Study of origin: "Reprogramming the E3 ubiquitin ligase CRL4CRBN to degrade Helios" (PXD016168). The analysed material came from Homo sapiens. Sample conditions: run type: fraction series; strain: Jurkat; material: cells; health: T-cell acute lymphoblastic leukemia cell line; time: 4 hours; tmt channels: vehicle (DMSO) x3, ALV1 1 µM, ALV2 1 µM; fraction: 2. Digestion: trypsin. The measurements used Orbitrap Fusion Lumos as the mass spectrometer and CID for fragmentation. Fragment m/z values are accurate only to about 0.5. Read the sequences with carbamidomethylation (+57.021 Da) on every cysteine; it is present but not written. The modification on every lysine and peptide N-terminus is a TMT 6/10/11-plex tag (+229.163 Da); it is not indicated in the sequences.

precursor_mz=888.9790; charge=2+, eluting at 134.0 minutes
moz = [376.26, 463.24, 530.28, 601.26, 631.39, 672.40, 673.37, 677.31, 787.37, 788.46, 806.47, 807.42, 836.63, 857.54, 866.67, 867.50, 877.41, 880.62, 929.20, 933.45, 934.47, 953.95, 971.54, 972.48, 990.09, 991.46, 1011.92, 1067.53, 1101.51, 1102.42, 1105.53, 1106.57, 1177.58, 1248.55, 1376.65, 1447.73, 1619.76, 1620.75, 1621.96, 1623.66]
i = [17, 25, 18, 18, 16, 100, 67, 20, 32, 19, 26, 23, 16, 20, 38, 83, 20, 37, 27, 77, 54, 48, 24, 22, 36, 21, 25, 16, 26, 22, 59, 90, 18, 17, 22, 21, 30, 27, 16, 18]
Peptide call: TAFQEALDAAGD(-h2o)K (0.85)
Formula: C73[13C]8H127N17[15N]2O25; Error: -1.4 ppm; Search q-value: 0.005; Protein match: Thioredoxin (TXN, P10599); Precursor neutral mass: 1775.943 Da; Order not shown by the fragments: T1-Q4, G11-D12
Explained peaks: y1 at 376.26; y3 at 530.28; y4 at 601.26; y5 at 672.40; y6 at 787.37; y8 at 971.54; b4 at 677.31; b5 at 806.47; b6 at 877.41; b8 at 1105.53